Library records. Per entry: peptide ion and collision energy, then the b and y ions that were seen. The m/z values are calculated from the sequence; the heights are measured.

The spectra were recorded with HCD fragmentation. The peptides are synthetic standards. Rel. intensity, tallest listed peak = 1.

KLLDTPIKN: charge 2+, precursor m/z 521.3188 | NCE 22
{133.0608, 0.307} (y(1))
{242.1863, 0.125} (b(2))
{261.1557, 0.257} (y(2))
{334.7025, 0.017} (b(6) 2+)
{355.2704, 0.073} (b(3))
{455.2920, 0.188} (b(8) 2+)
{470.2973, 0.289} (b(4))
{471.2926, 0.170} (y(4))
{571.3450, 0.123} (b(5))
{572.3402, 0.356} (y(5))
{668.3978, 0.034} (b(6))
{687.3672, 0.126} (y(6))
{781.4818, 1.000} (b(7))
{800.4512, 0.354} (y(7))
{909.5768, 0.310} (b(8))
{913.5353, 0.377} (y(8))

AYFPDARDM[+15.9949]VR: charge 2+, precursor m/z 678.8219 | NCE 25
{175.1190, 0.196} (y(1))
{235.1077, 0.204} (b(2))
{382.1976, 1.000} (y(6) 2+)
{421.2228, 0.322} (y(3))
{488.2375, 0.127} (y(8) 2+)
{561.7717, 0.188} (y(9) 2+)
{936.4210, 0.370} (b(8))
{1182.5248, 0.070} (b(10))

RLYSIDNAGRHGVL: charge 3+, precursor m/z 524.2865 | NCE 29
{132.1019, 0.381} (y(1))
{231.1703, 0.081} (y(2))
{260.6476, 0.038} (b(4) 2+)
{270.1924, 0.046} (b(2))
{288.1918, 0.017} (y(3))
{319.6903, 0.062} (y(6) 2+)
{355.2088, 0.214} (y(7) 2+)
{412.2303, 0.340} (y(8) 2+)
{425.2507, 0.055} (y(4))
{431.7245, 0.036} (b(7) 2+)
{433.2558, 0.196} (b(3))
{467.2431, 0.072} (b(8) 2+)
{469.7438, 0.421} (y(9) 2+)
{520.2878, 1.000} (b(4))
{526.2858, 0.024} (y(10) 2+)
{573.8044, 0.220} (b(10) 2+)
{633.3719, 0.696} (b(5))
{638.3733, 0.630} (y(6))
{642.3338, 0.193} (b(11) 2+)
{670.8445, 0.918} (b(12) 2+)
{709.4104, 0.448} (y(7))
{720.3787, 0.394} (b(13) 2+)
{748.3988, 0.521} (b(6))
{823.4533, 0.138} (y(8))
{862.4418, 0.217} (b(7))
{933.4789, 0.020} (b(8))
{938.4802, 0.304} (y(9))

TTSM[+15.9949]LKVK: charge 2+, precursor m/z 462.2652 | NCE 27
{147.1128, 0.556} (y(1))
{203.1026, 0.678} (b(2))
{246.1812, 0.199} (y(2))
{361.2175, 0.243} (y(6) 2+)
{411.7413, 0.270} (y(7) 2+)
{721.4277, 1.000} (y(6))

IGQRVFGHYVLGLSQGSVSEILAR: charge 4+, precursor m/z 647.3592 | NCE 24
{175.1190, 0.075} (y(1))
{246.1561, 0.115} (y(2))
{344.7030, 0.032} (y(6) 2+)
{359.2401, 0.169} (y(3))
{394.2372, 0.045} (y(7) 2+)
{448.2485, 0.028} (b(8) 2+)
{472.3242, 0.234} (y(4))
{509.9525, 0.073} (b(14) 3+)
{529.7802, 0.027} (b(9) 2+)
{530.2933, 0.071} (y(10) 2+)
{571.6459, 0.214} (b(16) 3+)
{579.3143, 0.120} (b(10) 2+)
{600.6566, 0.047} (b(17) 3+)
{601.3668, 0.279} (y(5))
{635.8564, 0.080} (b(11) 2+)
{662.6901, 0.084} (b(19) 3+)
{664.3671, 0.376} (b(12) 2+)
{688.3988, 1.000} (y(6))
{720.9092, 0.337} (b(13) 2+)
{743.3989, 0.151} (b(21) 3+)
{764.4252, 0.221} (b(14) 2+)
{764.9383, 0.149} (y(15) 2+)
{787.4672, 0.212} (y(7))
{828.4545, 0.118} (b(15) 2+)
{856.9652, 0.170} (b(16) 2+)
{874.4993, 0.082} (y(8))
{900.4812, 0.206} (b(17) 2+)
{931.5208, 0.172} (y(9))
{1058.5530, 0.057} (b(9))

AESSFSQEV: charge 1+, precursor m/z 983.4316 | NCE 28
{118.0863, 0.521} (y(1))
{201.0870, 0.639} (b(2))
{462.2195, 0.995} (y(4))
{522.2195, 1.000} (b(5))
{737.3101, 0.915} (b(7))
{866.3527, 0.973} (b(8))

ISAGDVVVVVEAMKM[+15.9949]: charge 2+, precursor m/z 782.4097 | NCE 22
{166.0532, 0.472} (y(1))
{201.1234, 0.235} (b(2))
{272.1605, 0.037} (b(3))
{294.1482, 0.427} (y(2))
{329.1819, 0.077} (b(4))
{425.1887, 0.246} (y(3))
{444.2089, 0.339} (b(5))
{496.2258, 0.348} (y(4))
{543.2773, 0.526} (b(6))
{625.2684, 0.599} (y(5))
{642.3457, 0.559} (b(7))
{646.8331, 0.021} (y(12) 2+)
{682.3516, 0.194} (y(13) 2+)
{699.8867, 0.047} (b(14) 2+)
{724.3368, 0.652} (y(6))
{725.8677, 0.173} (y(14) 2+)
{741.4141, 0.440} (b(8))
{823.4052, 0.781} (y(7))
{840.4825, 0.312} (b(9))
{922.4736, 1.000} (y(8))
{939.5510, 0.202} (b(10))
{1021.5421, 0.860} (y(9))
{1068.5935, 0.111} (b(11))
{1120.6105, 0.240} (y(10))
{1139.6306, 0.116} (b(12))
{1235.6375, 0.094} (y(11))
{1270.6711, 0.118} (b(13))
{1292.6588, 0.167} (y(12))
{1363.6960, 0.172} (y(13))
{1398.7661, 0.112} (b(14))
{1450.7280, 0.058} (y(14))

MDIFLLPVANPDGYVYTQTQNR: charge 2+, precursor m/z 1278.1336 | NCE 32
{175.1190, 0.044} (y(1))
{247.0747, 0.149} (b(2))
{289.1619, 0.035} (y(2))
{360.1588, 0.667} (b(3))
{417.2205, 0.059} (y(3))
{507.2272, 0.523} (b(4))
{518.2681, 0.146} (y(4))
{620.3112, 0.575} (b(5))
{646.3267, 0.099} (y(5))
{721.3389, 0.060} (y(12) 2+)
{733.3953, 0.120} (b(6))
{747.3744, 0.185} (y(6))
{778.3604, 0.023} (y(13) 2+)
{910.4377, 0.278} (y(7))
{911.9396, 0.143} (y(16) 2+)
{968.4816, 0.047} (y(17) 2+)
{1009.5061, 0.142} (y(8))
{1172.5695, 0.053} (y(9))
{1229.5909, 0.571} (y(10))
{1344.6179, 0.050} (y(11))
{1441.6707, 0.711} (y(12))
{1555.7135, 0.232} (y(13))
{1626.7507, 0.202} (y(14))
{1725.8191, 0.050} (y(15))
{1822.8718, 1.000} (y(16))
{1935.9559, 0.085} (y(17))